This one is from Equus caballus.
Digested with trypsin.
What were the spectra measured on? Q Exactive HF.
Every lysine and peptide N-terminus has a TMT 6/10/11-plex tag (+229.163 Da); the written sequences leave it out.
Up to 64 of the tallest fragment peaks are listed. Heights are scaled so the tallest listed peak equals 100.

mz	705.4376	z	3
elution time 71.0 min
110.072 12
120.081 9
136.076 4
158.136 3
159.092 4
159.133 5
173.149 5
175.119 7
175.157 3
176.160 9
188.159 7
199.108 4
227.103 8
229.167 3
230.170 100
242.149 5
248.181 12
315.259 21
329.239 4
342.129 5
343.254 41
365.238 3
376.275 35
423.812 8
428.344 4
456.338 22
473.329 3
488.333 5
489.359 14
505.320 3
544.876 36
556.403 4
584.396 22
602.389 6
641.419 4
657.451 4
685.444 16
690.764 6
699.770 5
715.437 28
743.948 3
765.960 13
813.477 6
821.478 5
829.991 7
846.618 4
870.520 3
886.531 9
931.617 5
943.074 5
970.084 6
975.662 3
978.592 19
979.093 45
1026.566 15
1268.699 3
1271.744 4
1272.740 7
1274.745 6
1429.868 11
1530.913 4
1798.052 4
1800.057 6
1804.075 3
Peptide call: LIQTPEDLEKLK
Probability: 99%
Theoretical neutral mass: 2113.2967 Da
Precursor error: -2.7 ppm
Bond coverage: 10 of 11
Precursor neutral mass: 2113.291 Da
Residues the ladder does not order: P5-E6
Peak annotations: tag ion at 230.170; b1 at 343.254; y5^2+ at 544.876; y1 at 376.275; y8^2+ at 715.437; b3 at 584.396; b2 at 456.338; a1 at 315.259; b4 at 685.444; b7 at 1026.566; y2 at 489.359; y9^2+ at 765.960; y8 at 1429.868; y11^2+ at 886.531; internal-PE at 227.103; y3^2+ at 423.812; y10^2+ at 829.991; y6^2+ at 602.389; b10^2+ at 813.477; y4^2+ at 488.333; prec-NH3^3+ at 699.770; y10-NH3^2+ at 821.478; internal-PED at 342.129; internal-IQ at 242.149; a2 at 428.344; a4 at 657.451; y3 at 846.618; a3 at 556.403; internal-TP at 199.108; y9 at 1530.913; b9 at 1268.699; y4 at 975.662